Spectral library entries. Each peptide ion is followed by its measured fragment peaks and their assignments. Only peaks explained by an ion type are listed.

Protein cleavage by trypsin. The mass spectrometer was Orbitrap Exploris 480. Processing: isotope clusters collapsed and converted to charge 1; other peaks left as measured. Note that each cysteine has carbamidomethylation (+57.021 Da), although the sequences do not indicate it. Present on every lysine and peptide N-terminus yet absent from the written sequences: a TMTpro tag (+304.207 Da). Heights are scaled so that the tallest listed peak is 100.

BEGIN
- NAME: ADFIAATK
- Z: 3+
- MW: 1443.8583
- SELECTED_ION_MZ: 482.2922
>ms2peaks
115.086,6 (AA-CO internal)
120.080,28 (F immonium)
143.081,2 (AA internal)
145.097,3 (AT-CO internal)
173.092,1 (AT internal)
276.686,4 (y2++)
303.199,3 (y3-H2O++)
305.214,11 (tag ion)
376.250,5 (b1)
451.319,37 (y1)
491.277,67 (b2)
552.366,27 (y2)
605.396,3 (y3-H2O)
610.350,15 (a3)
623.402,10 (y3)
638.345,100 (b3)
676.427,6 (y4-H2O)
694.439,8 (y4)
723.435,5 (a4)
751.429,17 (b4)
822.468,3 (b5)
1444.859,25 (precursor)
END
Probability: 99%

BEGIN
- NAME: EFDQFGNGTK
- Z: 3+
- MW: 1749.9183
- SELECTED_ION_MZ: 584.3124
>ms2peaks
120.080,100 (F immonium)
141.065,1 (GT-H2O internal)
159.076,2 (GT internal)
172.071,4 (GN internal)
177.102,2 (FG-CO internal)
205.097,2 (FG internal)
229.093,3 (GNG internal)
244.092,4 (DQ internal)
263.102,5 (FD internal)
296.192,3 (y3-H2O++)
305.214,10 (tag ion)
353.214,1 (y4-H2O++)
381.725,1 (y5-H2O++)
406.262,1 (a1)
434.256,31 (b1)
451.319,45 (y1)
552.366,14 (y2)
553.329,3 (a2)
563.314,3 (b2-H2O)
581.324,22 (b2)
591.379,4 (y3-H2O)
609.388,15 (y3)
696.350,51 (b3)
723.429,4 (y4)
762.439,2 (y5-H2O)
763.426,11 (y5-NH3)
780.453,8 (y5)
796.414,9 (a4)
824.409,48 (b4)
1028.500,2 (b6)
END
Probability: 99%

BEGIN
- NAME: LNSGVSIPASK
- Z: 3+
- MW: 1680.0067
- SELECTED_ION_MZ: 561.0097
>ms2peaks
141.102,20 (PA-CO internal)
169.097,20 (PA internal)
305.214,26 (tag ion)
418.297,21 (b1)
451.320,29 (y1)
532.340,14 (b2)
538.351,54 (y2)
609.388,40 (y3)
619.371,7 (b3)
676.393,60 (b4)
706.440,100 (y4)
775.462,18 (b5)
844.483,68 (b6-H2O)
862.492,42 (b6)
END
Probability: 99%

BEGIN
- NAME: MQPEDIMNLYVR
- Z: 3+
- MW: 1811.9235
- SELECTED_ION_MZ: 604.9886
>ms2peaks
112.086,2 (R-NH3 immonium)
136.075,14 (Y immonium)
158.092,2 (y1-NH3)
175.119,21 (y1)
199.107,13 (PE-CO internal)
200.139,4 (NL-CO internal)
201.123,8 (DI-CO internal)
209.091,3 (PE-H2O internal)
227.102,12 (PE internal)
228.134,4 (NL internal)
229.118,2 (DI internal)
235.143,4 (YV-CO internal)
246.090,9 (MN internal)
257.160,6 (y2-NH3)
263.138,4 (YV internal)
274.186,6 (y2)
305.214,13 (tag ion)
324.118,2 (PED-H2O internal)
342.129,39 (PED internal)
359.174,8 (IMN internal)
391.195,4 (NLY internal)
408.259,10 (a1)
420.223,5 (y3-NH3)
436.252,80 (b1)
474.201,2 (DIMN internal)
536.317,11 (a2)
547.285,4 (b2-NH3)
550.333,12 (y4)
564.312,100 (b2)
647.350,7 (y5-NH3)
664.376,39 (y5)
778.391,4 (y6-NH3)
790.406,3 (b4)
795.416,52 (y6)
888.406,3 (b5-NH3)
905.433,38 (b5)
908.500,18 (y7)
1006.501,2 (y8-NH3)
1018.519,3 (b6)
1023.526,40 (y8)
1134.556,5 (y9-H2O)
1152.569,8 (y9)
1249.620,6 (y10)
END
Probability: 90%